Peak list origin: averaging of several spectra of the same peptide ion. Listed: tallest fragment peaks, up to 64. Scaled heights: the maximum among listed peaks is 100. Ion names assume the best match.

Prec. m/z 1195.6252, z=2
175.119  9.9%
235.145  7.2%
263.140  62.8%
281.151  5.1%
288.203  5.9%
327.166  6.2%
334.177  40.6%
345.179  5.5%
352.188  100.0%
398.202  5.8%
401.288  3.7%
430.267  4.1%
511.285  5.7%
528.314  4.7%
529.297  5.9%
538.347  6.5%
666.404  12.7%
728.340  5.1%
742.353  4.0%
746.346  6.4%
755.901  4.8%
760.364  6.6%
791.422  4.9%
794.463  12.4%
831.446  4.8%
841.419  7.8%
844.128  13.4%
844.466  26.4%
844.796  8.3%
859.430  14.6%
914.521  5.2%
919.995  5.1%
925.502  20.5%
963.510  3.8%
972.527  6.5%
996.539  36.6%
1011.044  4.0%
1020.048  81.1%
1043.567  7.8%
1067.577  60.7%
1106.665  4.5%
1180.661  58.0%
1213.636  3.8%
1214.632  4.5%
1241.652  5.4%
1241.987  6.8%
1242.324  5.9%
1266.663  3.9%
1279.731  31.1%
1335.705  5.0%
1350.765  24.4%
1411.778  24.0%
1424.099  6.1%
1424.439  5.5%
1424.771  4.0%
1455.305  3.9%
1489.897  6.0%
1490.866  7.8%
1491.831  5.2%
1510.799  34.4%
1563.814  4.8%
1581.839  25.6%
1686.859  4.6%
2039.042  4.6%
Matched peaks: 345.179: b4 | 529.297: b6 | 760.364: b8 | 859.430: b9 | 972.527: b10 | 1043.567: b11 | 1011.044: b20^2 | 327.166: b4-18 | 511.285: b6-18 | 742.353: b8-18 | 841.419: b9-18 | 831.446: a9
Sequence: LSGSLAC(+57.02)AVIAAMQGAHIIRVHD 90%
Molecular formula: C102H172N32O30S2; Explained intensity: 9%; Protein match: Dihydropteroate synthase (folP, P0AC13); Location: 236-258

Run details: The sample is from Escherichia coli. Note that fragmentation was by HCD.